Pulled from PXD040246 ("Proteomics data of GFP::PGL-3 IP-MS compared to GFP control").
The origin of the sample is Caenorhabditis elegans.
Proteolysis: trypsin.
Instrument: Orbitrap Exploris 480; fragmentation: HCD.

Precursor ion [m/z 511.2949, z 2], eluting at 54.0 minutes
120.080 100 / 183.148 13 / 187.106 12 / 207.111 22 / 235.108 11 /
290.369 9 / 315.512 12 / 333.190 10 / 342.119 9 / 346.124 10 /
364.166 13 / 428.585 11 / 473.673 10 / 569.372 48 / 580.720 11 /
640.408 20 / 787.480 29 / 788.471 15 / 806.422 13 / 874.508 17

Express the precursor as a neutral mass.
1020.575 Da [(m/z − 1.00728) × 2].

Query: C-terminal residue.
R, arginine.

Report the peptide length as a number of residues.
9 residues in total.

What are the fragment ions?
y5 (569.372), y6 +A (640.408), y7 +F (787.480), y8 +S (874.508), b2 +FS (235.108), b3-H2O (364.166), a2 (207.111), imm F (120.080)

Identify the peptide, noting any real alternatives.
FSFAPLALR (confident, 99%)